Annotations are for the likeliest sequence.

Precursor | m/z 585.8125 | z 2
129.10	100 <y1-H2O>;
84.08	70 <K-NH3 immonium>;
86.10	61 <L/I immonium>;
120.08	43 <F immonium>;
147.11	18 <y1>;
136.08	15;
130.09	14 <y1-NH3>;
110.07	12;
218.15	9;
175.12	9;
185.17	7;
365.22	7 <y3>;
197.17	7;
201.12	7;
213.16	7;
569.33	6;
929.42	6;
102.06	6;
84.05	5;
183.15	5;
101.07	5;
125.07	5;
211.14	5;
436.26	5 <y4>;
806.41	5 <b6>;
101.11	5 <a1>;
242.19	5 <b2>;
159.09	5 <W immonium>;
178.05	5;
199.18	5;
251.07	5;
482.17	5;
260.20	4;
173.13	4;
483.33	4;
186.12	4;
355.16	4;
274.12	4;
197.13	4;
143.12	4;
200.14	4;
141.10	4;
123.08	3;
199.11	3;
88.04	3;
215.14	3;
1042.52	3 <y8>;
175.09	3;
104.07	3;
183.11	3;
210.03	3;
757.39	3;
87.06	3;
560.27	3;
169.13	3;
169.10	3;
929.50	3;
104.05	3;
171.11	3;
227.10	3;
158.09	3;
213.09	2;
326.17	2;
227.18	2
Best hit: KLFC[Carbamidomethyl]WAAFK
Confidence: fair, 75%
Also possible: KLFC[Carbamidomethyl]WAFAK, speculative, 25%

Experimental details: Enzymatic digestion was performed using trypsin. Acquisition details: instrument Q Exactive, fragmentation HCD.